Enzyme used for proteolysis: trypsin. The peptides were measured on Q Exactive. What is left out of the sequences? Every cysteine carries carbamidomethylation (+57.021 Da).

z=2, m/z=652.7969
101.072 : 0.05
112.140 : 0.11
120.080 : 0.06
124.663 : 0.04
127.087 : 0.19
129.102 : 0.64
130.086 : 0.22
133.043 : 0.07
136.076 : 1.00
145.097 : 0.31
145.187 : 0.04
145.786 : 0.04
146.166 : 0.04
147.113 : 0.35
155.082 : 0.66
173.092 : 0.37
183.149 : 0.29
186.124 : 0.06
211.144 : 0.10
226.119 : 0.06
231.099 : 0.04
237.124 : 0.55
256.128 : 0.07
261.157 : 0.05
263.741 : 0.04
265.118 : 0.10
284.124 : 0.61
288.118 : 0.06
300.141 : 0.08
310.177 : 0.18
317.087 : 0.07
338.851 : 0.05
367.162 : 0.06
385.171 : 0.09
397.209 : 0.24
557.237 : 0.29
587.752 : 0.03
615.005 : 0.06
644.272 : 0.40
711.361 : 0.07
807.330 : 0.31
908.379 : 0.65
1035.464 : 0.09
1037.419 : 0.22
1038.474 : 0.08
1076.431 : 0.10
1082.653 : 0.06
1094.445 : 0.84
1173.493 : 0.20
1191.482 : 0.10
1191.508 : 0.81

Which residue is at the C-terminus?
K (lysine).

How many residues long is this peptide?
It contains 11 residues.

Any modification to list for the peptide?
No, nothing to report.

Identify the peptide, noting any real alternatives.
LPGETYSCSYK
Assignment confidence: 99%

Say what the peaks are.
mz,ion
136.08,Imm-Y
1094.45,y9+
1191.51,y10+
155.08,int. PG
908.38,b8+
129.10,y1-H2O+
284.12,int. PGE
237.12,int. TY-CO
644.27,y5+
147.11,y1+
807.33,y6+
183.15,a2+
557.24,y4+
397.21,b4+
130.09,y1-NH3+
1037.42,y8+
1173.49,y10-H2O+
127.09,int. PG-CO
310.18,y2+
1076.43,y9-H2O+
211.14,b2+
265.12,int. TY
385.17,int. PGET
133.04,Imm-C(cam)
288.12,int. GET
231.10,int. ET